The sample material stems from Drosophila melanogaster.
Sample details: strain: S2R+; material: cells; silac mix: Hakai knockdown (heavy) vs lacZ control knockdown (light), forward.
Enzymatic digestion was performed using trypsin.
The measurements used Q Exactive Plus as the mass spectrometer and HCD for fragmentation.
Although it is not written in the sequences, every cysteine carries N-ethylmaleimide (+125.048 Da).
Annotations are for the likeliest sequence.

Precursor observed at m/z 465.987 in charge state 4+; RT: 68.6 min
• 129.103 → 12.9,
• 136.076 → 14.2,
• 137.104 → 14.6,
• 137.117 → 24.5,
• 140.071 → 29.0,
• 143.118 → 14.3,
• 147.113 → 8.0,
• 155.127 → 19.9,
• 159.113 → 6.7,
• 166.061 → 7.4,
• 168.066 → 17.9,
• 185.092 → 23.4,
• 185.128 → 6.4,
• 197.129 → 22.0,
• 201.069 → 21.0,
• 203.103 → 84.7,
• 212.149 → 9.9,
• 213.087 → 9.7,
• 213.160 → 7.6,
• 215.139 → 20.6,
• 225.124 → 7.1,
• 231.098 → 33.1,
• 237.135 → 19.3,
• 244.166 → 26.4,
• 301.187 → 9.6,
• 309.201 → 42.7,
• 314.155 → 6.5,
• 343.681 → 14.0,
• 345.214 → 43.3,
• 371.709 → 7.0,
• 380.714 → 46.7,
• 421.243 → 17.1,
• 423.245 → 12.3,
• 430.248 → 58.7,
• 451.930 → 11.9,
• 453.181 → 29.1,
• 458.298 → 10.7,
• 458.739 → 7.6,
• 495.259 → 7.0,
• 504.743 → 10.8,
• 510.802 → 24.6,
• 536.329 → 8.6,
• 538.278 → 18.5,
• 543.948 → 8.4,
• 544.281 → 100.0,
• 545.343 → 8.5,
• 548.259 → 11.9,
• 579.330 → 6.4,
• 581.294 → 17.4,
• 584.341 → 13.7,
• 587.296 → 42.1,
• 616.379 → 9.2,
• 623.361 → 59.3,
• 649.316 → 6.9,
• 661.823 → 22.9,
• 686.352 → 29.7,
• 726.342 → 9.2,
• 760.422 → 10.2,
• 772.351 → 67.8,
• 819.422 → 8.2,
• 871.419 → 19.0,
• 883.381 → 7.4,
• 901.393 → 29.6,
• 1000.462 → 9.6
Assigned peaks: 155.127 y1, 212.149 y2, 309.201 y3, 423.245 y4, 536.329 y5, 623.361 y6, 760.422 y7, 380.714 y7(2+), 430.248 y8(2+), 495.259 y13(3+), 544.281 y14(3+), 587.296 y15(3+), 231.098 b2, 137.117 y1-H2O, 371.709 y7-H2O(2+), 421.243 y8-H2O(2+), 213.087 b2-H2O, 203.103 a2, 237.135 internal VH
Assignment: TEFDR(+10)DIDVHSINPGK(+8)
P(correct): 0.99
Modifications: a heavy SILAC label on R5 and a heavy SILAC label on K16
Theoretical neutral mass: 1859.9133 Da
Intensity explained: 46%
Backbone bonds with an ion: 11 of 15
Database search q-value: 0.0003
Measured neutral mass: 1859.919 Da
Stretches of unproven order: D4-D8